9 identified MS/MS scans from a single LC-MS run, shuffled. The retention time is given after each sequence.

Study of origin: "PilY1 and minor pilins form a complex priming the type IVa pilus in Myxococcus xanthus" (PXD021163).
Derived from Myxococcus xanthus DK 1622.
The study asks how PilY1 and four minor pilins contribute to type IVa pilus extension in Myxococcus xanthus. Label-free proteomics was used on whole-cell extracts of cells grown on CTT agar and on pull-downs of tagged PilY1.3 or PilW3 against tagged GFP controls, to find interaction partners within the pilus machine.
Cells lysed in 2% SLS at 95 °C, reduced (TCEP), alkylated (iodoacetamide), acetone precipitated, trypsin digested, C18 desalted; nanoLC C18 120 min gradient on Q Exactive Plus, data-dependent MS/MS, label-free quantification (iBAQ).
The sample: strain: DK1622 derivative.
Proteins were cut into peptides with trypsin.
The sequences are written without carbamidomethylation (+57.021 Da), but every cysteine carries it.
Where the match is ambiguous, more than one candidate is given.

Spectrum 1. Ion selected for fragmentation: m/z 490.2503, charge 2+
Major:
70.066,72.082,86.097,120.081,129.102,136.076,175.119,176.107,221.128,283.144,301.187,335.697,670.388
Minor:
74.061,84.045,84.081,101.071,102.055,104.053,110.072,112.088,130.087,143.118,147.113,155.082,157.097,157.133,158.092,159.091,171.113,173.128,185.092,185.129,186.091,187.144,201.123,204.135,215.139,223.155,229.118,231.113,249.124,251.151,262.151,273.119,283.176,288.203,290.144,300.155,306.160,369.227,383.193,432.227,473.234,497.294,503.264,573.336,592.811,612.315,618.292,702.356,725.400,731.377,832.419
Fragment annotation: y1 +K 147.113; y2 +G 204.135; y3 +P 301.187; y4 +M 432.227; y5 +A 503.264; y6 +D 618.292; y7 +L 731.377; y8 +T 832.419; b2 +FT 249.124; y1-H2O 129.102; y1-NH3 130.087; y3-H2O 283.176; b2-H2O 231.113; a2 221.128; int(PG) 155.082; int(TL-CO) 187.144; int(LD-CO) 201.123; int(TL) 215.139; int(LD) 229.118; int(LDA) 300.155; Imm-P 70.066; Imm-T 74.061; Imm-K-NH3 84.081; Imm-L/I 86.097; Imm-M 104.053; Imm-F 120.081
ID: FTLDAMPGK (almost certain, 99%)
Eluted at 49.5 min

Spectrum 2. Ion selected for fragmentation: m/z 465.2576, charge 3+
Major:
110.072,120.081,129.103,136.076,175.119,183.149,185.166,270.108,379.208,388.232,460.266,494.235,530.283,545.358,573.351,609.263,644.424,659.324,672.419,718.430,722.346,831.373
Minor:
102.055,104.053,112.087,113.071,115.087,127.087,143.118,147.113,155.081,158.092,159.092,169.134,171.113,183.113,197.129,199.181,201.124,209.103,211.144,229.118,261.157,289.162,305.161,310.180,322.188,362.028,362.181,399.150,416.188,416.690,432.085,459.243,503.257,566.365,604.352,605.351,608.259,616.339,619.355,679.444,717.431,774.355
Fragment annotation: y1 +R 175.119; y2 +F 322.188; y3 +G 379.208; y4 +D 494.235; y5 +D 609.263; y6 +I 722.346; b4 460.266; b5 +L 573.351; b6 +V 672.419; y1-NH3 158.092; y2-NH3 305.161; y3-NH3 362.181; y8-NH3^2 459.243; a5 545.358; a6 644.424; int(GL-CO) 143.118; int(GL) 171.113; int(ID-CO) 201.124; int(ID) 229.118; Imm-R-NH3 112.087; Imm-F 120.081
ID: RFVGLVIDDGFR (almost certain, 99%)
Eluted at 67.4 min

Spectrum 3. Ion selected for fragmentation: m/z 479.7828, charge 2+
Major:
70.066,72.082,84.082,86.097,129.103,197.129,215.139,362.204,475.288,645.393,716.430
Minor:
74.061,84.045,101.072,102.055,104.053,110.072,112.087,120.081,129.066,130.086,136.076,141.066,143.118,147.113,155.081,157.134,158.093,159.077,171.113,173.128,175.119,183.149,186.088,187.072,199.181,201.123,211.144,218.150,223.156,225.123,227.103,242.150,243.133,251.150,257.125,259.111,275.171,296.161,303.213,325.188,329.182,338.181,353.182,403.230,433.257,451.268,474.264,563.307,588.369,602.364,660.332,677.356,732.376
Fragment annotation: y1 +K 147.113; y2 +A 218.150; y3 +G 275.171; y4 +S 362.204; y5 +I 475.288; y6 +L 588.369; y7 +G 645.393; y8 +A 716.430; b2 +EI 243.133; y1-H2O 129.103; y1-NH3 130.086; y2-NH3 201.123; b2-H2O 225.123; b3-H2O 296.161; b4-H2O 353.182; a1 102.055; a2 215.139; int(AG-CO) 101.072; int(AG) 129.066; int(GL-CO) 143.118; int(GL) 171.113; int(IAG) 242.150; int(ISGA) 329.182; Imm-E-H2O 84.045; Imm-K-NH3 84.082; Imm-L/I 86.097
ID: EIAGLISGAK (almost certain, 99%)
Eluted at 42.1 min

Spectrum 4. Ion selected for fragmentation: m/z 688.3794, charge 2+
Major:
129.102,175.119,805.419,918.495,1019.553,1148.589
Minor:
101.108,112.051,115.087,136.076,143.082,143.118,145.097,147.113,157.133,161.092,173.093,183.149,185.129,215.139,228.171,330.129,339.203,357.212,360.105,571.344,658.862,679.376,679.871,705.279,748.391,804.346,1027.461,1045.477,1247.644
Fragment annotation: y1 +R 175.119; y8 748.391; y9 +G 805.419; y10 +L 918.495; y11 +T 1019.553; y12 +E 1148.589; y13 +V 1247.644; b2 +KV 228.171; b3 +E 357.212; b5 +TL 571.344; b3-H2O 339.203; a1 101.108; p-H2O^2 679.376; p-NH3^2 679.871; int(TL) 215.139
ID: KVETLGGSVGVSSR (almost certain, 99%)
Eluted at 24.9 min

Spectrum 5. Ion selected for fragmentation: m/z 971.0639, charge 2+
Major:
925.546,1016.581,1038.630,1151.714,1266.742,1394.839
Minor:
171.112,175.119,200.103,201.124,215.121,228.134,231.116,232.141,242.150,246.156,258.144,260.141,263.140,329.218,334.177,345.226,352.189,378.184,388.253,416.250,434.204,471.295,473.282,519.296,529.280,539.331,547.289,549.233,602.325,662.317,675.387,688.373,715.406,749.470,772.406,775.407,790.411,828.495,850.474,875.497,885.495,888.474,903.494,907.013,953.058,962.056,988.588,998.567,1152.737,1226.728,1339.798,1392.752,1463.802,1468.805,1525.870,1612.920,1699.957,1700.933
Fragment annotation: y1 +R 175.119; y2 +A 246.156; y3 +V 345.226; y4 +Q 473.282; y5 +E 602.325; y6 +L 715.406; y7 +I 828.495; y8 +P 925.546; y9 +L 1038.630; y10 +L 1151.714; y11 +D 1266.742; y12 +K 1394.839; y13 +M 1525.870; y14 +S 1612.920; y15 +S 1699.957; y15^2 850.474; y16^2 +I 907.013; b3 +KIS 329.218; b4 +S 416.250; b5 +M 547.289; b6 +K 675.387; b7 +D 790.411; b8 +L 903.494; b9 +L 1016.581; b11 +PI 1226.728; b12 +L 1339.798; b5-H2O 529.280; b7-H2O 772.406; b8-H2O 885.495; b9-H2O 998.567; b16-NH3^2 875.497; a4 388.253; a5 519.296; a9 988.588; p-H2O^2 962.056; int(VA) 171.112; int(IS) 201.124; int(QV) 228.134; int(MK) 260.141; int(SSMK) 434.204
ID: KISSMKDLLPILEQVAR (almost certain, 99%)
Eluted at 93.5 min

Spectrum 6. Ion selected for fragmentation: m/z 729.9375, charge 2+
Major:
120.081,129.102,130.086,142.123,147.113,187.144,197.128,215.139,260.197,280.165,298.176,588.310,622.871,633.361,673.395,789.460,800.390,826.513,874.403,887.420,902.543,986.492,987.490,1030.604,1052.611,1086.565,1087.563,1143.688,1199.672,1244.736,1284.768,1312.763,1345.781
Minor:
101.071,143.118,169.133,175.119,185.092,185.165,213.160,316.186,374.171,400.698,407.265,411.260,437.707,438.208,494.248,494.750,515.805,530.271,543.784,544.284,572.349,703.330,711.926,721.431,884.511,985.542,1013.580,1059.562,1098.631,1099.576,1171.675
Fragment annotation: y1 +K 147.113; y2 +I 260.197; y3 +F 407.265; y5 +PE 633.361; y6 +R 789.460; y7 +I 902.543; y8 +Q 1030.604; y8^2 515.805; y9 +I 1143.688; y9^2 572.349; y10 +T 1244.736; y10^2 622.871; y11 +T 1345.781; y11^2 673.395; b2 +IT 215.139; b3 +T 316.186; b7 826.513; b9 +PE 1052.611; b10 +F 1199.672; b11 +I 1312.763; y1-H2O 129.102; y1-NH3 130.086; y8-NH3 1013.580; b2-H2O 197.128; b3-H2O 298.176; b4-H2O 411.260; a2 187.144; a10 1171.675; a11 1284.768; p-NH3^2 721.431; int(PEF) 374.171; int(RPEF) 530.271; Imm-Q 101.071; Imm-F 120.081
ID: ITTIQIRPEFIK (almost certain, 99%)
Eluted at 63.3 min

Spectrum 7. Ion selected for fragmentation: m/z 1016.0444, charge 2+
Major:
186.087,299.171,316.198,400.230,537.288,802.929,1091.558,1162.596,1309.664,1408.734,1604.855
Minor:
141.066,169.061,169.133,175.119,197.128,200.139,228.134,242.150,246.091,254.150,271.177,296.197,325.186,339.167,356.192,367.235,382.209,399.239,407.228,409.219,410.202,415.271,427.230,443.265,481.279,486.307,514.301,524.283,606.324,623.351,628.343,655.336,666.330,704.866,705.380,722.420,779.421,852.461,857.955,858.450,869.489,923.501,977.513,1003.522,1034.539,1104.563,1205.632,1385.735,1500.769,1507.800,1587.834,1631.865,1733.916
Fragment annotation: y1 +R 175.119; y3 +PQ 400.230; y4 +H 537.288; y5 +E 666.330; y6 +L 779.421; y8 +PT 977.513; y9 +G 1034.539; y10 +G 1091.558; y11 +A 1162.596; y12 +F 1309.664; y12^2 655.336; y13 +V 1408.734; y13^2 704.866; y14 +V 1507.800; y15 +P 1604.855; y15^2 802.929; y17^2 +LQ 923.501; b2 +AN 186.087; b3 +L 299.171; b4 +Q 427.230; b5 +P 524.283; b6 +V 623.351; b7 +V 722.420; b8 +F 869.489; b16 1631.865; y15-NH3 1587.834; y16-H2O^2 857.955; y16-NH3^2 858.450; b2-NH3 169.061; b4-H2O 409.219; b4-NH3 410.202; b6-NH3 606.324; b8-NH3 852.461; a3 271.177; int(PV-CO) 169.133; int(PV) 197.128; int(NL-CO) 200.139; int(NL) 228.134; int(LQ) 242.150; int(PVV) 296.197; int(QPV) 325.186; int(NLQ) 356.192; int(PVVF) 443.265; int(PVVFA) 514.301
ID: ANLQPVVFAGGPTLEHPQR (almost certain, 99%)
Eluted at 60.5 min

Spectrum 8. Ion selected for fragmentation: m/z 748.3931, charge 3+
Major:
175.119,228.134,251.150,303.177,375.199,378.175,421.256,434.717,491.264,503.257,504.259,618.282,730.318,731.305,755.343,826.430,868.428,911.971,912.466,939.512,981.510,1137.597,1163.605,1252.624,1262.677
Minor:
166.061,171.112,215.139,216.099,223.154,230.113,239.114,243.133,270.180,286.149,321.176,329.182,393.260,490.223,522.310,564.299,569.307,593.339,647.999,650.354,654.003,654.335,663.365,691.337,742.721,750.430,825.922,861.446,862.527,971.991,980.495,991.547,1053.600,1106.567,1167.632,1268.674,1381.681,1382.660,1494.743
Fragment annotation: y1 +R 175.119; y3 +AE 375.199; y4 +D 490.223; y5 +Q 618.282; y6 +H 755.343; y6^2 378.175; y7 +L 868.428; y7^2 434.717; y8 +I 981.510; y8^2 491.264; y10 +GV 1137.597; y10^2 569.307; y11 +D 1252.624; y12 +E 1381.681; y12^2 691.337; y13 +L 1494.743; y15^2 +GV 825.922; y16^2 +A 861.446; y17^2 +T 911.971; y18^2 +H 980.495; y18^3 654.003; b2 +GI 171.112; b4 +IH 421.256; b5 +T 522.310; b6 +A 593.339; b7 +G 650.354; b9 +VL 862.527; b10 +E 991.547; b11 +D 1106.567; b12 +G 1163.605; b13 +V 1262.677; y2-H2O 286.149; y18-NH3^2 971.991; a4 393.260; p-NH3^3 742.721; int(LE-CO) 215.139; int(IH-CO) 223.154; int(AGV) 228.134; int(TAG) 230.113; int(HT) 239.114; int(LE) 243.133; int(IH) 251.150; int(GVL) 270.180; int(TAGV) 329.182; y18^3 iso1 654.335; y17^2 iso1 912.466
ID: GIIHTAGVLEDGVILHQDAER (highly likely, 90%)
Eluted at 61.7 min

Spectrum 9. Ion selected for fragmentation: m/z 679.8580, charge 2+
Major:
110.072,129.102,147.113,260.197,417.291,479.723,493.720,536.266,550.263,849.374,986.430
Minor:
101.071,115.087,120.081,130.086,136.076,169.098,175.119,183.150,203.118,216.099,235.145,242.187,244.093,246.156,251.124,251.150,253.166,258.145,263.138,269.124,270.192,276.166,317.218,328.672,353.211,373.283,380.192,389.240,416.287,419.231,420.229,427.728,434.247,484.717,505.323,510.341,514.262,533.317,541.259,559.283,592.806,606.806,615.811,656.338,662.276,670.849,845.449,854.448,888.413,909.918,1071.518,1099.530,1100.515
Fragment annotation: y1 +K 147.113; y2 +L 260.197; y3 +L 373.283; y4 +H 510.341; y7 +YGD 845.449; b2 +LR 270.192; b4 +ED 514.262; b7 +YGD 849.374; b8 +H 986.430; b8^2 493.720; b9 +L 1099.530; b9^2 550.263; b10^2 +L 606.806; y1-H2O 129.102; y1-NH3 130.086; y2-H2O 242.187; y9-H2O 1071.518; y9-H2O^2 536.266; b2-NH3 253.166; b8-H2O^2 484.717; b9-H2O^2 541.259; p-H2O^2 670.849; int(HL) 251.150; Imm-H 110.072; Imm-Y 136.076
ID: LREDYGDHLLK (almost certain, 99%)
Eluted at 29.5 min